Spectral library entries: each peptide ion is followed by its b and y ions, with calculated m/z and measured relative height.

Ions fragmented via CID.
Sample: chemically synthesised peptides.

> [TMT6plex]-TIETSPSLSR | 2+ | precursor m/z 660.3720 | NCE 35
262.1510 30 y2
280.1635 30 y5 2+
331.2179 380 b1
375.2350 30 y3
444.3019 280 b2
462.2671 20 y4
559.3198 270 y5
573.3445 859 b3
646.3519 280 y6
674.3922 270 b4
747.3995 999 y7
761.4243 689 b5
858.4770 110 b6
876.4421 669 y8
945.5090 330 b7
989.5262 749 y9
1058.5931 260 b8
1145.6251 410 b9

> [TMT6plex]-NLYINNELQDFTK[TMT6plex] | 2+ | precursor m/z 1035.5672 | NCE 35
344.2131 200 b1
376.2757 330 y1
457.2972 350 b2
477.3234 190 y2
612.3271 40 y8 2+
620.3605 589 b3
624.3918 999 y3
733.4446 390 b4
739.4188 290 y4
807.4222 30 y11 2+
847.4875 190 b5
863.9643 90 y12 2+
867.4774 220 y5
961.5305 190 b6
980.5614 280 y6
1090.5730 300 b7
1109.6040 150 y7
1203.6571 180 b8
1223.6470 210 y8
1331.7157 170 b9
1337.6898 400 y9
1446.7427 589 b10
1450.7739 260 y10
1593.8110 70 b11
1613.8373 230 y11
1694.8588 80 b12
1726.9213 110 y12

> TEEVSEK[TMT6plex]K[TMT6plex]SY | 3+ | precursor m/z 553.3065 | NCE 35
182.0812 20 y1
231.0975 140 b2
269.1132 100 y2
360.1401 100 b3
459.2086 120 b4
492.3181 80 y4 2+
516.7742 260 b7 2+
556.8394 30 y5 2+
600.3555 699 y6 2+
626.3711 140 y3
649.8896 350 y7 2+
675.2832 20 b6
695.4031 539 b8 2+
714.4109 999 y8 2+
738.9191 70 b9 2+

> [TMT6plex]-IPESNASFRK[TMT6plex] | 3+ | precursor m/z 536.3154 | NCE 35
188.6415 10 y1 2+
343.2543 170 b1
376.2757 70 y1
419.2608 10 y5 2+
519.7983 190 y7 2+
569.3496 90 b3
584.3196 20 y8 2+
616.3353 30 b9 2+
632.8460 999 y9 2+
656.3817 10 b4
770.4246 30 b5
841.4617 10 b6

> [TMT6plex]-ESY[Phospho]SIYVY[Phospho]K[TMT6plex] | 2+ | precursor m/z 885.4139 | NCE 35
359.2128 330 b1
376.2757 500 y1
441.2222 40 y4 2+
446.2448 90 b2
541.2803 30 y6 2+
619.3054 999 y2
689.2745 140 b3
706.3111 40 y8 2+
718.3738 749 y3
776.3065 360 b4
881.4371 20 y4
889.3906 180 b5
994.5212 270 y5
1052.4539 539 b6
1081.5532 310 y6
1151.5223 709 b7
1324.5829 100 y7
1394.5520 300 b8
1411.6149 320 y8

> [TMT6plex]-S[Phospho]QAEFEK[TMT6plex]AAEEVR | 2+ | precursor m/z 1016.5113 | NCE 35
397.1686 190 b1
403.2299 320 y3
516.3060 130 y7 2+
525.2272 60 b2
532.2725 160 y4
580.8273 40 y8 2+
596.2643 180 b3
603.3097 250 y5
654.3615 100 y9 2+
674.3468 490 y6
679.8415 60 b7 2+
715.3600 120 b8 2+
725.3068 500 b4
750.8786 60 b9 2+
754.4013 90 y11 2+
815.3999 140 b10 2+
818.4306 839 y12 2+
872.3752 280 b5
879.9212 370 b11 2+
929.4554 430 b12 2+
1001.4178 310 b6
1031.6046 939 y7
1160.6472 220 y8
1307.7157 999 y9
1358.6758 160 b7
1429.7129 200 b8
1436.7583 360 y10
1500.7500 160 b9
1507.7954 280 y11
1629.7926 190 b10
1635.8540 330 y12
1758.8352 639 b11
1857.9036 320 b12

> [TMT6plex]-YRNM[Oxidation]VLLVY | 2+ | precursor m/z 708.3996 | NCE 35
511.7864 176 b6 2+
568.3284 676 b7 2+
617.8626 999 b8 2+
1022.5654 59 b6
1135.6495 88 b7